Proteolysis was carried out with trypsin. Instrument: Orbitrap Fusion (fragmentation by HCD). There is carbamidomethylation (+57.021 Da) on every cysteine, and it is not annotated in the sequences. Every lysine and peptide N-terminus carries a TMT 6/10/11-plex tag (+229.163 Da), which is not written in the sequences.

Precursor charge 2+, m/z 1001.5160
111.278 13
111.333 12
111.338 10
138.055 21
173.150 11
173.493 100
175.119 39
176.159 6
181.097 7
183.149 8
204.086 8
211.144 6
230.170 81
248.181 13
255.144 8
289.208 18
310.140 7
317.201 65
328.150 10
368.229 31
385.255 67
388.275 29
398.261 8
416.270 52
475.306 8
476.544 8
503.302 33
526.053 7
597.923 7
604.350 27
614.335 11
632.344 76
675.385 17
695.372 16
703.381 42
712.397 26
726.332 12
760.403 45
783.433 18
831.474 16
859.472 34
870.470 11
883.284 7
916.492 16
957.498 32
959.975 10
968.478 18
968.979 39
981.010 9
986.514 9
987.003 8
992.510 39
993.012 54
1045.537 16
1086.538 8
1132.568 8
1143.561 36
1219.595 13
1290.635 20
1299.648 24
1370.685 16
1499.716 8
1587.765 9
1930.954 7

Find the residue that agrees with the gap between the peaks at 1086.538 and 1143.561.
Gap of 57.023 observed, consistent with residue mass 57.021 for glycine (G).

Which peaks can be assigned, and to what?
175.119 [y_1 +R]; 385.255 [y_3 +PI]; 712.397 [y_6 +PTE]; 783.433 [y_7 +A]; 870.470 [y_8 +S]; 957.498 [y_9 +S]; 1086.538 [y_10 +E]; 1143.561 [y_11 +G]; 1299.648 [y_13 +GV]; 1370.685 [y_14 +A]; 317.201 [b_1 +S]; 416.270 [b_2 +V]; 503.302 [b_3 +S]; 632.344 [b_4 +E]; 703.381 [b_5 +A]; 760.403 [b_6 +G]; 859.472 [b_7 +V]; 916.492 [b_8 +G]; 1045.537 [b_9 +E]; 1132.568 [b_10 +S]; 1219.595 [b_11 +S]; 1290.635 [b_12 +A]; 368.229 [y_3-NH3]; 695.372 [y_6-NH3]; 398.261 [b_2-H2O]; 614.335 [b_4-H2O]; 289.208 [a_1]; 388.275 [a_2]; 475.306 [a_3]; 604.350 [a_4]; 675.385 [a_5]; 831.474 [a_7]; 992.510 [parent-H2O++]; 183.149 [internal PI-CO]; 211.144 [internal PI]; 310.140 [internal PTE-H2O]; 328.150 [internal PTE]; 230.170 [cleaved tag]; 993.012 [parent-H2O++ iso1]

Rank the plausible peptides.
SVSEAGVGESSAPTEPIR, probability 99%

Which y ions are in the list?
y1, y3, y6, y7, y8, y9, y10, y11, y13 and y14.

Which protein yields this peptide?
Myomesin-3 (MYOM3, A0A4X1VZ22), residues 835 to 852; the same sequence is also encoded elsewhere (other genes: 1).

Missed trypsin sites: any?
No missed sites.

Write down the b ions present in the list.
b1, b2, b3, b4, b5, b6, b7, b8, b9, b10, b11 and b12.